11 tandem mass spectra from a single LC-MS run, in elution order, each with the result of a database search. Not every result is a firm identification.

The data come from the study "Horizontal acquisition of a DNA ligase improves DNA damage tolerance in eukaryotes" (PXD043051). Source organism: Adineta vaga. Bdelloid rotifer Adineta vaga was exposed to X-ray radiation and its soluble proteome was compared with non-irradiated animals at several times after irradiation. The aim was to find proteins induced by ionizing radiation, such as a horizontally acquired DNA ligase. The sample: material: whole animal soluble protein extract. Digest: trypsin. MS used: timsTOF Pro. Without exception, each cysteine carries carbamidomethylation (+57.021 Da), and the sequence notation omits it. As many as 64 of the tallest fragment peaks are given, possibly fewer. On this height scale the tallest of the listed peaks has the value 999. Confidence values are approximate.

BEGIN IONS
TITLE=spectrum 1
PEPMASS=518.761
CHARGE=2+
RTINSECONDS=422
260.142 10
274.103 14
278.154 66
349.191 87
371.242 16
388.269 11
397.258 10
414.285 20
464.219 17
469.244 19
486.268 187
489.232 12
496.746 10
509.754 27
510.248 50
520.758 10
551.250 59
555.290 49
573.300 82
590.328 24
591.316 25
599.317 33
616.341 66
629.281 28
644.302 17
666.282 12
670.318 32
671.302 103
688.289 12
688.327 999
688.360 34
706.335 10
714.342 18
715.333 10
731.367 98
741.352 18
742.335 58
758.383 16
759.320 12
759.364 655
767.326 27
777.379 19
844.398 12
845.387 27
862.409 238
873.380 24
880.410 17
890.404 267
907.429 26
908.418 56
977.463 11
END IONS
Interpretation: RLTDSDAMK
Conf.: 99%
Calculated mass: 1035.5019 Da; Bonds covered: 8 of 8
Labelled peaks: y2 278.154, y3 349.191, y4 464.219, y5 551.250, y6 666.282, y7 767.326, y8 880.410, b3 371.242, b4 486.268, b5 573.300, b6 688.327, b7 759.364, b8 890.404, y2-H2O 260.142, b4-NH3 469.244, b5-H2O 555.290, b6-H2O 670.318, b6-NH3 671.302, b7-H2O 741.352, b7-NH3 742.335, b8-NH3 873.380, a7 731.367, a8 862.409, precursor-H2O²⁺ 509.754, precursor-NH3²⁺ 510.248, internal SDA 274.103

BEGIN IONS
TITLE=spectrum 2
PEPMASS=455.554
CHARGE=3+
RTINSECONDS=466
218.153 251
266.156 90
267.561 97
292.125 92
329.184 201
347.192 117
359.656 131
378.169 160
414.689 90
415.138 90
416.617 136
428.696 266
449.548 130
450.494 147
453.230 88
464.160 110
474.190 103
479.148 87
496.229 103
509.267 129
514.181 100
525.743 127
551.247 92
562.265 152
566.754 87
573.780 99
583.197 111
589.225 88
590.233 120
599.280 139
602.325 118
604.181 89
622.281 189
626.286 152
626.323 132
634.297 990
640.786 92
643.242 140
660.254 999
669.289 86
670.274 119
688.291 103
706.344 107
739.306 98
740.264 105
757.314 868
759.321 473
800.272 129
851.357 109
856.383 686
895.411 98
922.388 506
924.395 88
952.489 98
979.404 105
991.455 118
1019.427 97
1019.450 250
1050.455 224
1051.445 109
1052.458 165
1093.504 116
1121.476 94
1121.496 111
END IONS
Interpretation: PASRDDDVYQAK
Conf.: 90%
Calculated mass: 1363.6368 Da; Bonds covered: 5 of 11
Labelled peaks: y2 218.153, y4 509.267, y11²⁺ 634.297, b7 757.314, b8 856.383, b8²⁺ 428.696, b9 1019.450, y3-NH3 329.184, y6-NH3 706.344, b7-H2O 739.306, a9 991.455, precursor-H2O³⁺ 449.548, internal DVY 378.169

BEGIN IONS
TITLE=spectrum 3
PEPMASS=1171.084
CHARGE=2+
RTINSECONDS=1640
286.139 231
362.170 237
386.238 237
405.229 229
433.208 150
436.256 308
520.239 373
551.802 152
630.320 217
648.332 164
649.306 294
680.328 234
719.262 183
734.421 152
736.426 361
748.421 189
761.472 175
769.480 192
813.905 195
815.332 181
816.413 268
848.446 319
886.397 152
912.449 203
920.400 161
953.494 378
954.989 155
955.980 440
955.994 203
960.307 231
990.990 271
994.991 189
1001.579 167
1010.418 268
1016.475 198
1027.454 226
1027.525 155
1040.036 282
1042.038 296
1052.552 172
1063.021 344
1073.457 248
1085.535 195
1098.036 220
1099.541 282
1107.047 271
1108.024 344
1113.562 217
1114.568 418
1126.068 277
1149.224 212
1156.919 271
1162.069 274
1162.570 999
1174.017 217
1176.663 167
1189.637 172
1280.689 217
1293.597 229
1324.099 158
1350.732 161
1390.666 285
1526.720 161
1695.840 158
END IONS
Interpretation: DFVASKPAHVQVAAQNCYHAK
Conf.: 99%
Calculated mass: 2340.1433 Da; Bonds covered: 13 of 20
Labelled peaks: y7 920.400, y17²⁺ 954.989, y19²⁺ 1040.036, y20²⁺ 1113.562, b3 362.170, b4 433.208, b5 520.239, b6 648.332, b8 816.413, b9 953.494, b10 1052.552, b13 1350.732, b17²⁺ 912.449, b20²⁺ 1098.036, b6-H2O 630.320, precursor-H2O²⁺ 1162.069, precursor-NH3²⁺ 1162.570, internal VASK 386.238

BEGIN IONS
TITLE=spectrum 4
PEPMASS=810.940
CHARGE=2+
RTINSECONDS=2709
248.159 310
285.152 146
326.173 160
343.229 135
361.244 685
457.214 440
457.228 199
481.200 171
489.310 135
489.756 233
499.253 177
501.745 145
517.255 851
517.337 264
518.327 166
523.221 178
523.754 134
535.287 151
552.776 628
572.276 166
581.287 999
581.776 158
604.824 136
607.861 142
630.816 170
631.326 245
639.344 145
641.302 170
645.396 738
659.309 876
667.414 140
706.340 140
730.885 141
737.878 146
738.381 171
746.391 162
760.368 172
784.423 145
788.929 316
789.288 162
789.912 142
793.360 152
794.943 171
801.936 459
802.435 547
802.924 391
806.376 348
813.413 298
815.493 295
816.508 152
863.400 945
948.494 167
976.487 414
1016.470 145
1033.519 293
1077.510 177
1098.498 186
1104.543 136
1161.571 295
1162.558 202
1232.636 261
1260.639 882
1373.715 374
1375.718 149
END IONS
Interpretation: RANDSTFGLAAGVITK
Conf.: 90%
Calculated mass: 1619.8631 Da; Bonds covered: 7 of 15
Labelled peaks: y2 248.159, y3 361.244, y5 517.337, b4 457.214, b10 1033.519, b10²⁺ 517.255, b11 1104.543, b11²⁺ 552.776, b12 1161.571, b12²⁺ 581.287, b13 1260.639, b13²⁺ 630.816, b14 1373.715, b15²⁺ 737.878, y3-H2O 343.229, y14-H2O 1375.718, b10-NH3 1016.470, b12-H2O²⁺ 572.276, a13 1232.636, precursor-H2O²⁺ 801.936, precursor-NH3²⁺ 802.435, b15²⁺ 13C 738.381

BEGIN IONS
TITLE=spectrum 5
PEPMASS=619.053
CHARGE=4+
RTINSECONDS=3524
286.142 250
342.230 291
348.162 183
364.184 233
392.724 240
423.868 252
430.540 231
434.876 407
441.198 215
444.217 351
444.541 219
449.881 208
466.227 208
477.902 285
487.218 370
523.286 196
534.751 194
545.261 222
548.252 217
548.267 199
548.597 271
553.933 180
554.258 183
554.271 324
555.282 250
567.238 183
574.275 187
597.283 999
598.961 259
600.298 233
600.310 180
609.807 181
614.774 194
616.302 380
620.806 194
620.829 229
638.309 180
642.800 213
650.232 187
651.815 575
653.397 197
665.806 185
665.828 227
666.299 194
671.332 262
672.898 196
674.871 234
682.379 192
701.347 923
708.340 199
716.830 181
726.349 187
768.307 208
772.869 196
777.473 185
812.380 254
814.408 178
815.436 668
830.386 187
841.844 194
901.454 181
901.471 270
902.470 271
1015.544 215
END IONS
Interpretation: RLPNAEHSCAGHEISLFFTMR
Conf.: 45%
Other possibilities: RLPNAEHSCAGHEISIFFTMR - 45%
I/L variants: identical fragment masses.
Labelled peaks, assuming the first: y4 554.271, y5 701.347, y7 901.454, b11²⁺ 597.283, b12²⁺ 665.806, b13³⁺ 487.218, b15²⁺ 830.386, b15³⁺ 553.933

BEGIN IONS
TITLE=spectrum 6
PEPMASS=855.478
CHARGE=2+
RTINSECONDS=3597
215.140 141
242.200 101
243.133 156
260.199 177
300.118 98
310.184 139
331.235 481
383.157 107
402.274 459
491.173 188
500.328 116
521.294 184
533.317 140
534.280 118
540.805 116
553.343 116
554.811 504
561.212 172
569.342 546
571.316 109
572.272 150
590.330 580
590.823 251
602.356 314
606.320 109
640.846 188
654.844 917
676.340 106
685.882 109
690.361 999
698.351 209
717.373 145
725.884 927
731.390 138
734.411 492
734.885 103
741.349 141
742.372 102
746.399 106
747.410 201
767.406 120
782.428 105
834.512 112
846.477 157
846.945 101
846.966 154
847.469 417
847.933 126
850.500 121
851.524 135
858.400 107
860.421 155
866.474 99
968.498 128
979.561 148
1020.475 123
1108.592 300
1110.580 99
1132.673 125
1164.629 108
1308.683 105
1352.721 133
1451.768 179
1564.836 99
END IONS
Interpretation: LEVARPALEEAEAALK
Conf.: 99%
Calculated mass: 1708.9359 Da; Bonds covered: 10 of 15
Labelled peaks: y2 260.199, y3 331.235, y4 402.274, y6 602.356, y7 731.390, y8 860.421, y11²⁺ 571.316, y14²⁺ 734.411, b2 243.133, b5 569.342, b8 850.500, b9 979.561, b10 1108.592, b10²⁺ 554.811, b11²⁺ 590.330, b12 1308.683, b12²⁺ 654.844, b13²⁺ 690.361, b14²⁺ 725.884, b15²⁺ 782.428, y12-NH3²⁺ 640.846, b14-NH3²⁺ 717.373, a2 215.140, precursor-H2O²⁺ 846.477, precursor-NH3²⁺ 846.966

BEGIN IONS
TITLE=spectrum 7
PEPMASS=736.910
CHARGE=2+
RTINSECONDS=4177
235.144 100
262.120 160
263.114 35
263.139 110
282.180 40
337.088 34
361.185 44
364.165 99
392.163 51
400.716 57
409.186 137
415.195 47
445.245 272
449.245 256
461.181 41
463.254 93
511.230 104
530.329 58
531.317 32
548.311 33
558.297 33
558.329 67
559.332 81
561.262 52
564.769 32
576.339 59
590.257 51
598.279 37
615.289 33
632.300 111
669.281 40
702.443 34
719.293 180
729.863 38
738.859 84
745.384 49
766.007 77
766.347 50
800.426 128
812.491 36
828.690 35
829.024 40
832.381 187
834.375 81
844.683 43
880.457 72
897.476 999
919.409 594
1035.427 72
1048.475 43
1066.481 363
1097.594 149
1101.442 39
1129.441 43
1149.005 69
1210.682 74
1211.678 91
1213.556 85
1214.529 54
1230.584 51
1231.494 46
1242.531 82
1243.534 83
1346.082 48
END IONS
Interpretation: YVISLPPLTNAER
Conf.: 90%
Calculated mass: 1471.8035 Da; Bonds covered: 5 of 12
Labelled peaks: y7 800.426, y7²⁺ 400.716, y8 897.476, y8²⁺ 449.245, y10 1097.594, y11 1210.682, b2 263.139, b4 463.254, b5 576.339, y8-NH3 880.457, b4-H2O 445.245, b5-H2O 558.329, a2 235.144, y11 13C 1211.678

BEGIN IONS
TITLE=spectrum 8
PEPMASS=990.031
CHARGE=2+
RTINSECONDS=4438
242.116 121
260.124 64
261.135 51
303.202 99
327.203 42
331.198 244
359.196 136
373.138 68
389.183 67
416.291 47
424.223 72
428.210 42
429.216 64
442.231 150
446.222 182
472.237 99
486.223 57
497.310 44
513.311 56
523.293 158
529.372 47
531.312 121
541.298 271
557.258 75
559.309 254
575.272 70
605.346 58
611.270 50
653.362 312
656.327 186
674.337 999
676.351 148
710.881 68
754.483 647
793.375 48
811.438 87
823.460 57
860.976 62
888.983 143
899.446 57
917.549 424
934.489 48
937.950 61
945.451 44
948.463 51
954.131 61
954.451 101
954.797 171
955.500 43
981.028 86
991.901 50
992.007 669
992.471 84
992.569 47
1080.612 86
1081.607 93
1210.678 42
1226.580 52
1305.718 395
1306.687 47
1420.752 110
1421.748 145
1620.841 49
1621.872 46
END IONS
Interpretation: TTGVSIDPQYYPQIIGVK
Conf.: 99%
Calculated mass: 1978.0411 Da; Bonds covered: 12 of 17
Labelled peaks: y3 303.202, y4 416.291, y5 529.372, y7 754.483, y8 917.549, y9 1080.612, y11 1305.718, y11²⁺ 653.362, y12 1420.752, y12²⁺ 710.881, y14 1620.841, y16²⁺ 888.983, b3 260.124, b4 359.196, b5 446.222, b6 559.309, b7 674.337, b9 899.446, b3-H2O 242.116, b5-H2O 428.210, b6-H2O 541.298, b7-H2O 656.327, a4 331.198, a6 531.312, precursor-H2O²⁺ 981.028, internal PQY 389.183, y9 13C 1081.607, y12 13C 1421.748

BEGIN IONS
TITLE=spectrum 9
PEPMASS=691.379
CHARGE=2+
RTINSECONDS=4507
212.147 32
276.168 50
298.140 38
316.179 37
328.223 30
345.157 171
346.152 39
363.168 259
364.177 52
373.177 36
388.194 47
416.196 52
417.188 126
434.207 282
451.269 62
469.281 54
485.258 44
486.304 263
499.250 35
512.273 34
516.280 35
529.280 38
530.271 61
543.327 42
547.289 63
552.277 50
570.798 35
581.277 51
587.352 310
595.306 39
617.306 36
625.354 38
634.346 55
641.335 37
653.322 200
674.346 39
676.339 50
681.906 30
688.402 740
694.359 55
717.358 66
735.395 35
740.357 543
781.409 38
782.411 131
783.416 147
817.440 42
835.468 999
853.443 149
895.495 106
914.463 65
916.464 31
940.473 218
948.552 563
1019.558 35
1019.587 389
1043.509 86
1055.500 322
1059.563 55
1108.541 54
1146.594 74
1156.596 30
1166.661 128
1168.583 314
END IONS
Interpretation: NTFALFTTPLTR
Conf.: 99%
Calculated mass: 1380.7402 Da; Bonds covered: 8 of 11
Labelled peaks: y2 276.168, y4 486.304, y5 587.352, y6 688.402, y7 835.468, y8 948.552, y9 1019.587, y10 1166.661, b3 363.168, b4 434.207, b5 547.289, b6 694.359, y4-NH3 469.281, y11-H2O²⁺ 625.354, b3-H2O 345.157, b4-H2O 416.196, b5-H2O 529.280

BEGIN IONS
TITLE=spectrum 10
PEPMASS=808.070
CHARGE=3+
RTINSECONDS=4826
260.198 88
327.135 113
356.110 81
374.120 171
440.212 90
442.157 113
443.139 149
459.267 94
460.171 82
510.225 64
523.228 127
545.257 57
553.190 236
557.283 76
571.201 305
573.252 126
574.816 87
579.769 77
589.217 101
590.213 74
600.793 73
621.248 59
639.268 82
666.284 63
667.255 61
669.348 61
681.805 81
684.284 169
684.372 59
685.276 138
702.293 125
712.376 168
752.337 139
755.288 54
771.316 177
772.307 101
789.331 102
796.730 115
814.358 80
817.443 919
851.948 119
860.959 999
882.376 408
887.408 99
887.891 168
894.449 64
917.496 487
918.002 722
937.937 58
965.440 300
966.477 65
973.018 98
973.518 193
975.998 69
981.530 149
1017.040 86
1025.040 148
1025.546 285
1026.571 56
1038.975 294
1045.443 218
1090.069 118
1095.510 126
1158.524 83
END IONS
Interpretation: EDESQLSPIFQHGDVAFVYIK
Conf.: 90%
Calculated mass: 2421.1852 Da; Bonds covered: 8 of 20
Labelled peaks: y2 260.198, y10²⁺ 574.816, y12²⁺ 712.376, y14²⁺ 817.443, y15²⁺ 860.959, y16²⁺ 917.496, y17²⁺ 981.530, y18²⁺ 1025.040, b3 374.120, b5 589.217, b6 702.293, b7 789.331, y15-H2O²⁺ 851.948, y17-NH3²⁺ 973.018, b3-H2O 356.110, b4-H2O 443.139, b5-H2O 571.201, b6-H2O 684.284, b6-NH3 685.276, b7-H2O 771.316, b7-NH3 772.307, internal DESQ 460.171, y16²⁺ 13C 918.002, y17-NH3²⁺ 13C 973.518, y18²⁺ 13C 1025.546

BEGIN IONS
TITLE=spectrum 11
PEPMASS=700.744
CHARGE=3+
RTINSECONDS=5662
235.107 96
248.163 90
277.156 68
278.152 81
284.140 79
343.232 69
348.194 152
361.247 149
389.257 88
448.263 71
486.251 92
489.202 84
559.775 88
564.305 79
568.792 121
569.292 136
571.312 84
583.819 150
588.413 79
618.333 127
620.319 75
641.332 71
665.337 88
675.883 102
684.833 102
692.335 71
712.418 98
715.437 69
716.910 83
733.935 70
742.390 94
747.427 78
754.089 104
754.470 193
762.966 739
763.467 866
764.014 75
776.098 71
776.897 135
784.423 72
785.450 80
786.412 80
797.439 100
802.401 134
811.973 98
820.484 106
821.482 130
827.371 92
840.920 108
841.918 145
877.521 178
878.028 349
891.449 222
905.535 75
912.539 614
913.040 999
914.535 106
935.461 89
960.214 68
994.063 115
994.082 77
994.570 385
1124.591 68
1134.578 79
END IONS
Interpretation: LYALDPELKDELILIITK
Conf.: 90%
Calculated mass: 2099.2130 Da; Bonds covered: 7 of 17
Labelled peaks: y2 248.163, y3 361.247, y13²⁺ 762.966, y14²⁺ 820.484, y16²⁺ 912.539, b2 277.156, b3 348.194, b7 802.401, y3-H2O 343.232, y14-NH3²⁺ 811.973, y13²⁺ 13C 763.467, y16²⁺ 13C 913.040